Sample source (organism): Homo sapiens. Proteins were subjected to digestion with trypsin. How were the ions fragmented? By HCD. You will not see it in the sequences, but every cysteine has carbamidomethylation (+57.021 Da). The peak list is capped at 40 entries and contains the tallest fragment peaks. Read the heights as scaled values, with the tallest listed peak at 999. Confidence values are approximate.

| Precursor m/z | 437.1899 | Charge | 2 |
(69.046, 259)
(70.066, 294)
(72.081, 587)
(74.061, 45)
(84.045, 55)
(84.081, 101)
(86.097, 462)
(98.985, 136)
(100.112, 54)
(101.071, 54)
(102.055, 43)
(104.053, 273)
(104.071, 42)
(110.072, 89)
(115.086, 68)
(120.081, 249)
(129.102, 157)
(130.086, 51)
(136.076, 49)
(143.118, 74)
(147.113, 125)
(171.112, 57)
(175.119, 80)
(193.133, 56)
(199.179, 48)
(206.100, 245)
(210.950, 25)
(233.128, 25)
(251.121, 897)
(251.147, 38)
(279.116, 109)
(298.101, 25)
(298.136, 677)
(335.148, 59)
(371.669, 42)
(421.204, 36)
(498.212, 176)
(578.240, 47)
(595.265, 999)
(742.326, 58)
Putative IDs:
#1 MFPYCR	99%
Chemical formula: C39H56N10O9S2
Calculated monoisotopic mass: 872.3673 Da
Error: -2.4 ppm
Share of listed intensity explained: 58%
Bond coverage: 5 of 5
Taxon: Homo sapiens
Order not fixed by the main ion series: none
Ions assigned:
70.07	imm(P)
104.05	imm(M)
120.08	imm(F)
136.08	imm(Y)
175.12	y1
251.12	a2
279.12	b2
298.14	y4++
335.15	y2
371.67	y5++
498.21	y3
578.24	y4-NH3
595.27	y4
742.33	y5